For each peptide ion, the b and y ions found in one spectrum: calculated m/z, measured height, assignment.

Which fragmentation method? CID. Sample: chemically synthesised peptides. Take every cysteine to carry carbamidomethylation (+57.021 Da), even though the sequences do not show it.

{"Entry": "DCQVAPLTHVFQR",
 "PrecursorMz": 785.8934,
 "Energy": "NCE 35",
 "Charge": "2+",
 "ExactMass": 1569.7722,
 "x": [276.065, 303.178, 394.214, 404.123, 450.246, 499.283, 503.192, 534.801, 549.314, 561.274, 574.229, 584.335, 648.365, 671.282, 686.373, 728.380, 787.421, 885.413, 900.505, 997.558, 1022.472, 1068.595, 1121.541, 1167.663, 1268.609, 1295.722, 1396.668],
 "I": [56, 14, 4, 125, 72, 34, 147, 34, 50, 1, 124, 21, 23, 6, 103, 263, 2, 18, 27, 999, 25, 476, 66, 92, 18, 15, 22],
 "ion": ["b2", "y2", "y6++", "b3", "y3", "y8++", "b4", "y9++", "y4", "b10++", "b5", "y10++", "y11++", "b6", "y5", "y12++", "y6", "b8", "y7", "y8", "b9", "y9", "b10", "y10", "b11", "y11", "b12"]}

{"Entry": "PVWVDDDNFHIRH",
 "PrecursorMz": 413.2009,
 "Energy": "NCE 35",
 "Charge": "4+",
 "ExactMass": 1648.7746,
 "x": [142.425, 156.077, 188.112, 197.128, 213.135, 237.135, 275.149, 281.664, 312.178, 313.491, 351.834, 355.198, 383.208, 390.176, 412.220, 423.199, 425.262, 469.733, 482.276, 485.225, 527.247, 562.321, 584.760, 597.303, 613.267, 634.294, 709.389, 712.330, 727.334, 827.357, 941.400, 1053.486],
 "I": [2, 91, 3, 71, 35, 4, 30, 66, 50, 55, 291, 209, 132, 454, 1, 8, 42, 488, 518, 59, 999, 77, 492, 115, 7, 5, 1, 21, 2, 2, 4, 3],
 "ion": ["y3+++", "y1", "y4+++", "b2", "y3++", "y5+++", "y6+++", "y4++", "y2", "y7+++", "y8+++", "y5++", "b3", "y9+++", "y6++", "y10+++", "y3", "y7++", "b4", "y11+++", "y8++", "y4", "y9++", "b5", "b10++", "y10++", "y5", "b6", "y11++", "b7", "b8", "y8"]}

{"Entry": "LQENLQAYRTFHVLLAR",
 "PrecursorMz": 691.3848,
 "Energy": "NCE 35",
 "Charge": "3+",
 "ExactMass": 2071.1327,
 "x": [242.150, 246.156, 286.200, 354.729, 359.240, 371.193, 428.264, 472.324, 485.235, 556.838, 558.793, 571.393, 598.320, 609.317, 638.370, 673.888, 682.852, 708.452, 726.378, 737.917, 751.381, 794.460, 797.415, 800.915, 851.481, 855.520, 913.999, 916.002, 956.568, 960.479, 980.032, 1116.580, 1217.627, 1275.732, 1346.769, 1364.696, 1474.828],
 "I": [46, 8, 5, 12, 14, 14, 17, 55, 17, 65, 6, 74, 46, 16, 90, 247, 179, 51, 22, 119, 107, 76, 12, 64, 247, 23, 15, 999, 24, 9, 107, 7, 9, 2, 1, 8, 1],
 "ion": ["b2", "y2", "y5++", "y6++", "y3", "b3", "y7++", "y4", "b4", "y9++", "b9++", "y5", "b5", "b10++", "y10++", "y11++", "b11++", "y6", "b6", "y12++", "b12++", "y13++", "b7", "b13++", "y14++", "y7", "b15++", "y15++", "y8", "b8", "y16++", "b9", "b10", "y10", "y11", "b11", "y12"]}

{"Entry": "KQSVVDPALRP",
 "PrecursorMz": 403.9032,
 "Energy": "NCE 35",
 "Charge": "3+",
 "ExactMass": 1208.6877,
 "x": [116.071, 129.084, 193.132, 222.134, 228.650, 257.161, 271.668, 272.172, 277.176, 329.182, 334.690, 344.193, 377.708, 384.224, 385.256, 413.227, 443.261, 456.293, 469.769, 477.274, 541.304, 542.330, 547.819, 553.346, 657.357, 668.373, 754.409, 767.441, 825.446],
 "I": [8, 30, 3, 5, 6, 14, 68, 68, 999, 194, 240, 6, 115, 27, 213, 65, 91, 81, 23, 16, 24, 164, 213, 217, 356, 37, 3, 2, 4],
 "ion": ["y1", "b2++", "y3++", "b4++", "y4++", "b2", "b5++", "y2", "y5++", "b6++", "y6++", "b3", "b7++", "y7++", "y3", "b8++", "b4", "y4", "b9++", "y9++", "y10++", "b5", "b10++", "y5", "b6", "y6", "b7", "y7", "b8"]}

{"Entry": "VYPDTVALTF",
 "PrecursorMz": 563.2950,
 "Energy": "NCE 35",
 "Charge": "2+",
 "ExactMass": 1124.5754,
 "x": [166.086, 263.139, 267.134, 360.192, 380.218, 451.255, 475.219, 550.324, 576.266, 651.371, 675.335, 746.372, 766.398, 859.456, 863.451, 960.504],
 "I": [69, 76, 235, 7, 90, 607, 14, 74, 37, 15, 999, 114, 12, 220, 80, 250],
 "ion": ["y1", "b2", "y2", "b3", "y3", "y4", "b4", "y5", "b5", "y6", "b6", "b7", "y7", "b8", "y8", "b9"]}

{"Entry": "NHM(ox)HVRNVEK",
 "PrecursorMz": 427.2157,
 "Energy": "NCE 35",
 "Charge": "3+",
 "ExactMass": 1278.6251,
 "x": [147.113, 200.076, 252.109, 268.605, 276.155, 318.140, 323.188, 372.722, 375.224, 399.145, 441.251, 453.212, 489.267, 502.746, 514.769, 536.203, 567.267, 583.298, 635.272, 645.368, 744.436],
 "I": [159, 22, 149, 10, 55, 56, 127, 67, 45, 145, 260, 10, 103, 292, 655, 167, 999, 175, 41, 44, 24],
 "ion": ["y1", "b3++", "b2", "b4++", "y2", "b5++", "y5++", "y6++", "y3", "b3", "y7++", "b7++", "y4", "b8++", "y8++", "b4", "b9++", "y9++", "b5", "y5", "y6"]}

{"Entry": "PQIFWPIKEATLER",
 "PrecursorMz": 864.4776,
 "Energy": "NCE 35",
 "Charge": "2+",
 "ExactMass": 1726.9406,
 "x": [304.162, 339.203, 417.246, 423.738, 480.280, 486.271, 505.795, 518.293, 528.806, 570.316, 589.330, 621.846, 656.358, 672.350, 695.380, 712.900, 718.373, 751.922, 769.403, 777.422, 815.951, 846.468, 882.487, 959.552, 1010.582, 1056.605, 1139.625, 1210.662, 1242.684, 1311.710, 1389.753, 1424.794, 1502.837, 1553.836, 1630.895],
 "I": [4, 126, 17, 3, 8, 93, 1, 14, 18, 3, 66, 40, 14, 126, 29, 1, 76, 185, 18, 3, 59, 165, 25, 39, 10, 999, 22, 11, 305, 7, 183, 8, 59, 21, 1],
 "ion": ["y2", "b3", "y3", "y7++", "y8++", "b4", "b8++", "y4", "y9++", "b9++", "y5", "y10++", "b11++", "b5", "y11++", "b12++", "y6", "y12++", "b6", "b13++", "y13++", "y7", "b7", "y8", "b8", "y9", "b9", "b10", "y10", "b11", "y11", "b12", "y12", "b13", "y13"]}

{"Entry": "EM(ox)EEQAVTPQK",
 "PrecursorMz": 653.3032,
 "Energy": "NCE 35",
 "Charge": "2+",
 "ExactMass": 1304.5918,
 "x": [275.171, 277.085, 322.192, 372.224, 386.222, 406.128, 450.743, 473.272, 515.264, 535.170, 572.340, 588.782, 643.377, 663.229, 734.266, 771.436, 833.335, 900.479, 934.382, 1029.521, 1031.435, 1159.494, 1176.557],
 "I": [16, 12, 2, 484, 1, 7, 2, 999, 6, 18, 146, 6, 182, 4, 22, 95, 211, 41, 136, 73, 3, 25, 1],
 "ion": ["y2", "b2", "y6++", "y3", "y7++", "b3", "y8++", "y4", "y9++", "b4", "y5", "y10++", "y6", "b5", "b6", "y7", "b7", "y8", "b8", "y9", "b9", "b10", "y10"]}

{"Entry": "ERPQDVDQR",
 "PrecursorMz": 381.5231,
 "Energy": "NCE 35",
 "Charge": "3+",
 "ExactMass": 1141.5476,
 "x": [152.092, 175.119, 209.606, 256.135, 259.140, 286.151, 303.178, 313.648, 316.654, 363.182, 383.204, 418.204, 429.209, 484.725, 511.262, 517.273, 626.289, 632.300],
 "I": [15, 43, 81, 24, 161, 392, 999, 37, 67, 481, 4, 692, 28, 4, 14, 75, 51, 43],
 "ion": ["y2++", "y1", "y3++", "b4++", "y4++", "b2", "y2", "b5++", "y5++", "b6++", "b3", "y3", "y7++", "b8++", "b4", "y4", "b5", "y5"]}

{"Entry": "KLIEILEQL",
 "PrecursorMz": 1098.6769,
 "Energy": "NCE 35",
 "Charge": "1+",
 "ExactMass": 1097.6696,
 "x": [355.270, 389.203, 484.313, 502.287, 597.397, 615.371, 710.481, 744.414, 839.524, 857.498, 967.582, 970.582],
 "I": [21, 5, 85, 9, 315, 14, 376, 14, 767, 24, 999, 6],
 "ion": ["b3", "y3", "b4", "y4", "b5", "y5", "b6", "y6", "b7", "y7", "b8", "y8"]}